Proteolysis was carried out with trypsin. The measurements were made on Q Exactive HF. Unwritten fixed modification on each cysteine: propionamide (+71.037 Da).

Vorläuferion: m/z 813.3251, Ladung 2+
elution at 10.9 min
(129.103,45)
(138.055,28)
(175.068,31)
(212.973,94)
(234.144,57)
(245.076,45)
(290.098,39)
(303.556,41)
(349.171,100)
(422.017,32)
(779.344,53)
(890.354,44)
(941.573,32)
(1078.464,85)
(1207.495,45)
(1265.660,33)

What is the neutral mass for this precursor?
Subtract 1.00728 from the m/z and multiply the result by 2: 1624.636 Da.

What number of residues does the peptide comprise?
15 amino acid residues.

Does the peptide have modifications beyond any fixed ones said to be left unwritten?
No, none.

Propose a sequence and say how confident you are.
SSDEEGNQDESVDSK
Match confidence: secure, 99%

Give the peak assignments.
129.103 -> y1-H2O, 175.068 -> b2, 234.144 -> y2, 245.076 -> int DE, 290.098 -> b3, 349.171 -> y3, 779.344 -> y7, 1078.464 -> y10, 1207.495 -> y11

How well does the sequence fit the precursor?
Computed m/z 813.3241, giving +1.2 ppm error.